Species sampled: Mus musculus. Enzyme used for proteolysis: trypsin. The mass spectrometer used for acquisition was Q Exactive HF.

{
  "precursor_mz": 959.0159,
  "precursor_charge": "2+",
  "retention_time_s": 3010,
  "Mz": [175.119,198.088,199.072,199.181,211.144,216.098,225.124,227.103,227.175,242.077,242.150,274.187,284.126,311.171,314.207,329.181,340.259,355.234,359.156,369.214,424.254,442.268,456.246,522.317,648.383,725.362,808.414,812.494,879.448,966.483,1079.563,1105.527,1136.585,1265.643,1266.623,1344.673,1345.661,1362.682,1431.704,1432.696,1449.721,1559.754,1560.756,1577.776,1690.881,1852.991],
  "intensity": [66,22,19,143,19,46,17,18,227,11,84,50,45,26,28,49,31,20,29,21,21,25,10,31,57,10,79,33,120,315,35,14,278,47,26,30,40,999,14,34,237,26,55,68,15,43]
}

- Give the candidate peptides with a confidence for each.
  LLIQSPEGLSAC[Carbamidomethyl]GGFLVR
Match probability: 0.99
Other contenders: none in contention

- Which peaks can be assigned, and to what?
  175.12  y1
274.19  y2
648.38  y6
808.41  y7
879.45  y8
966.48  y9
1079.56  y10
1136.59  y11
1265.64  y12
1362.68  y13
1449.72  y14
725.36  y14 2+
1577.78  y15
227.18  b2
340.26  b3
1344.67  y13-H2O
1345.66  y13-NH3
1431.70  y14-H2O
1432.70  y14-NH3
1559.75  y15-H2O
1560.76  y15-NH3
199.18  a2
198.09  internal QS-H2O
216.10  internal QS
227.10  internal PE
242.15  internal IQ
284.13  internal PEG
311.17  internal IQS-H2O
329.18  internal IQS
355.23  internal LIQ
442.27  internal LIQS

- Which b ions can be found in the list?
  b2 and b3.

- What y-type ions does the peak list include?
  y1, y2, y6, y7, y8, y9, y10, y11, y12, y13, y14 and y15.

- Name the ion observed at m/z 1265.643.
  The ion y12 gives the peak at m/z 1265.643; it corresponds to the last 12 residues (EGLSACGGFLVR), charge 1+.